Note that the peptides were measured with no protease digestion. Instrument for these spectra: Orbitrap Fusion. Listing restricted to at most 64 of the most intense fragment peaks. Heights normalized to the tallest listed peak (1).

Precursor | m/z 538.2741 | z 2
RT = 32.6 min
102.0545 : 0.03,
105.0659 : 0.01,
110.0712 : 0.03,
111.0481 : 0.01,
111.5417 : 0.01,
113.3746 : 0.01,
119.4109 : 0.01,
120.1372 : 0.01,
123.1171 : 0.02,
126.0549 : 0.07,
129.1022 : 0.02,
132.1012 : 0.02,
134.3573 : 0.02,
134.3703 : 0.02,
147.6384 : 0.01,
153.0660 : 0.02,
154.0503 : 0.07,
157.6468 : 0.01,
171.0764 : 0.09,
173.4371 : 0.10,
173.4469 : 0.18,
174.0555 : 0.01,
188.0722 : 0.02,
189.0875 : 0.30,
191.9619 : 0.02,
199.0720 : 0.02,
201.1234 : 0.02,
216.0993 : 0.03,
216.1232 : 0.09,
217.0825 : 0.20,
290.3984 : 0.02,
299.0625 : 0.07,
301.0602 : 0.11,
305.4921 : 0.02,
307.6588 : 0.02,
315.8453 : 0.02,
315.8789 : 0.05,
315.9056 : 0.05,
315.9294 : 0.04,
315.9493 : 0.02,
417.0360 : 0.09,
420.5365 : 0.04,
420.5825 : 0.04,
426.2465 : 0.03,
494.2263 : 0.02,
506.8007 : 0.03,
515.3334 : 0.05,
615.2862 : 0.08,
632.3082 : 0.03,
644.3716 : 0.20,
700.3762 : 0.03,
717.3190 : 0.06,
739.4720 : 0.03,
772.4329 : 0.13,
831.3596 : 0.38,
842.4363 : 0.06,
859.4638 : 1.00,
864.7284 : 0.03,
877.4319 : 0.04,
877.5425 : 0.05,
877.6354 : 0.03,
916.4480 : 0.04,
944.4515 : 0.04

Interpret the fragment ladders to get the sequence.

For precursor m/z 538.2741 and charge 2+: neutral mass 1074.534 Da.

y-ion ladder, read starting at the C-terminus, from H2O plus a proton (19.018):
y1 132.1012: +113.0834 = L/I
y ion 515.3334: +383.2322 = a gap that this step does not resolve
y ion 644.3716: +129.0382 = E
y ion 772.4329: +128.0613 = Q
y ion 859.4638: +87.0309 = S
From the last y ion up to MH+: 216.08 = possibly C + L/I, or D + T, or E + S

b ions: N-terminus first, starting mass one proton (1.007):
b2 217.0825: +216.0752 = possibly C + L/I, or D + T, or E + S
b ion 717.3190: +500.2365 = a gap that this step does not resolve
b ion 831.3596: +114.0406 = N
b ion 944.4515: +113.0919 = L/I
Interval from the last b ion to the full peptide (MH+ less H2O): 113.08 = L/I

Across the two ladders, b 717.3190 to the complement of y 515.3334: 156.10 = R

From these steps alone: <216.0752>SQERNLL. Read L as L or I.

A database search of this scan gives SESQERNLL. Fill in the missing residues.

SE weighs 216.075, for the gap of 216.0752.
The whole peptide comes to 1074.531 Da, against 1074.534 measured.

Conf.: almost certain, 99%
Peaks accounted for: [(102.0545, "Imm-E"), (132.1012, "y1"), (189.0875, "a2"), (199.0720, "b2-H2O"), (216.0993, "internal SQ"), (217.0825, "b2"), (515.3334, "y4"), (644.3716, "y5"), (717.3190, "b6"), (772.4329, "y6"), (831.3596, "b7"), (842.4363, "y7-NH3"), (859.4638, "y7"), (916.4480, "a8"), (944.4515, "b8")]